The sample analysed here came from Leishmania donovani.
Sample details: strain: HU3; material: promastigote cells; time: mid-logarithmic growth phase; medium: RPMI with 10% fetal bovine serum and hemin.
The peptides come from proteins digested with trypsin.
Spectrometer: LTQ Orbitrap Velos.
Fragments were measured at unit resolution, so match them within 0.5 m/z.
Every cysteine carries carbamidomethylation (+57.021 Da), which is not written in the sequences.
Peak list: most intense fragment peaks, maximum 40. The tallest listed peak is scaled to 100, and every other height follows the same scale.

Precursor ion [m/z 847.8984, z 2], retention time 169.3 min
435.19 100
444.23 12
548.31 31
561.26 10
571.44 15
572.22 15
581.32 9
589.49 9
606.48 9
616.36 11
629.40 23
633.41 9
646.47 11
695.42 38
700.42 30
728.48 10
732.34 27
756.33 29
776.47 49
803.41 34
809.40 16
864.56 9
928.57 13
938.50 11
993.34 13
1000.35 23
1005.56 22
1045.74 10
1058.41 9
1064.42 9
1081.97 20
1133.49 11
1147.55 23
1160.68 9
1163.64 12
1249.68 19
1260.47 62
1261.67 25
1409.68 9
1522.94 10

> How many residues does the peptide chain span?
Its length is 12 residues.

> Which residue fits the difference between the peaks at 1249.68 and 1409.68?
Gap of 160.00 observed, consistent with residue mass 160.03 for cysteine (C) with carbamidomethylation.

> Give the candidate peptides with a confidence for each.
#1 VWCDEYFFIPYR (99%)

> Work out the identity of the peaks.
y(3) at 435.19 | y(4) at 548.31 | b(4) at 561.26 | y(5) at 695.42 | b(7) at 1000.35 | y(7) at 1005.56 | b(8) at 1147.55 | y(9) at 1249.68 | b(9) at 1260.47 | b(9) 13C at 1261.67 | y(10) at 1409.68

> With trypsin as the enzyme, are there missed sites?
There are none.

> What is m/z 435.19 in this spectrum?
The signal at m/z 435.19 is annotated y(3): the last 3 residues (PYR), charge 1+.

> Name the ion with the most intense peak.
Ion: y(3). m/z: 435.19. Corresponds to the last 3 residues (PYR), charge 1+.